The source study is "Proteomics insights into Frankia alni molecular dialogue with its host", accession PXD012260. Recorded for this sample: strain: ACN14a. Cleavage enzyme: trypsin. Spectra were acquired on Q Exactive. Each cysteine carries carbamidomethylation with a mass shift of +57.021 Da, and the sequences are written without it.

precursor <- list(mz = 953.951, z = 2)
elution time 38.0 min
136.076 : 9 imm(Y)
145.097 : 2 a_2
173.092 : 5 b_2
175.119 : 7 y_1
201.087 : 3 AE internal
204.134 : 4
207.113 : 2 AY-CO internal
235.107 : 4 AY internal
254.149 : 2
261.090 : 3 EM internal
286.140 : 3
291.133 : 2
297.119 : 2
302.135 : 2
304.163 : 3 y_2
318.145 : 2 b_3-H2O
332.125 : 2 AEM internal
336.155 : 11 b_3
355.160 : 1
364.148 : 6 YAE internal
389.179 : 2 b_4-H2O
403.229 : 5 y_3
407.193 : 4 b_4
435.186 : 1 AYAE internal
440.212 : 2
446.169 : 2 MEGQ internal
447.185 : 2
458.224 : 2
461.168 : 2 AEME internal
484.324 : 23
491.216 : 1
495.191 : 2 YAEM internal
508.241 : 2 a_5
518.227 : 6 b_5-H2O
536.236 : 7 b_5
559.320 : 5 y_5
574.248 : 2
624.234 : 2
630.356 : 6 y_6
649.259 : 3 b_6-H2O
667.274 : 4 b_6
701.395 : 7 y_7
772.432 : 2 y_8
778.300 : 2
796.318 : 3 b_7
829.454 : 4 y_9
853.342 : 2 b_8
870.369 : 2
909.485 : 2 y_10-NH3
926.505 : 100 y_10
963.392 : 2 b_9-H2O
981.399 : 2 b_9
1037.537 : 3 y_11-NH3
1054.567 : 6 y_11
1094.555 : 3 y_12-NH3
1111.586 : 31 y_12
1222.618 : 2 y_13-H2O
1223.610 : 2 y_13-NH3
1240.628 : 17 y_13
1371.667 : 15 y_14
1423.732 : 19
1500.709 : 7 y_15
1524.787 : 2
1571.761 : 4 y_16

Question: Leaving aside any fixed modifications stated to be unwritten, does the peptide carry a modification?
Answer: Negative.

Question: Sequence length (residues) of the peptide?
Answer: Length: 19 residues.

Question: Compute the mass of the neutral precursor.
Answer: Mass (neutral) 1905.887 Da, computed as (m/z − 1.00728) × 2.

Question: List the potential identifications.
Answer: TAYAEMEGQPGAAAGVVER, confident, 99%